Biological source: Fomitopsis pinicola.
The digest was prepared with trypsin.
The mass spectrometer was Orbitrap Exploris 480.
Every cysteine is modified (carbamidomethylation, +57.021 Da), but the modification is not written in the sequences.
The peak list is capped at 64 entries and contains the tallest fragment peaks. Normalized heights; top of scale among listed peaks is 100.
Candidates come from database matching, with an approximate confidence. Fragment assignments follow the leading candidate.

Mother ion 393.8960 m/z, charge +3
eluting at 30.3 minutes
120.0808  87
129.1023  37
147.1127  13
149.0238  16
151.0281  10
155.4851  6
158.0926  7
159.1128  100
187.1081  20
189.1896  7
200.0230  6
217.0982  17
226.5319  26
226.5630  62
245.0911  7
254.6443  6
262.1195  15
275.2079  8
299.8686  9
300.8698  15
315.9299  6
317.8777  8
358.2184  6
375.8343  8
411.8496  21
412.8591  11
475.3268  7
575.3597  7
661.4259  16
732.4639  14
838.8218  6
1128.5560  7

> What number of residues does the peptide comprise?
11 amino acid residues.

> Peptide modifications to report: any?
No reportable modification.

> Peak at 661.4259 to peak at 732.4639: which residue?
Gap of 71.0380 observed, consistent with residue mass 71.0371 for alanine (A).

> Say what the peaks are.
imm F at 120.0808 | y1-18 at 129.1023 | y1 at 147.1127 | a2 at 159.1128 | b2 at 187.1081 | int(FN) at 262.1195 | y2 at 275.2079 | y7-17^2 at 358.2184 | y4 at 475.3268 | y6 at 661.4259 | y7 at 732.4639

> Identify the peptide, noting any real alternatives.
{"SVFNASVSIKK": 0.99}

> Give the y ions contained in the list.
y1, y2, y4, y6 and y7.

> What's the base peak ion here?
Ion: a2. m/z: 159.1128. Corresponds to the first 2 residues (SV), charge 1+, minus CO.

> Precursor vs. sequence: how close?
Theory gives m/z 393.8959; the error is then +0.2 ppm.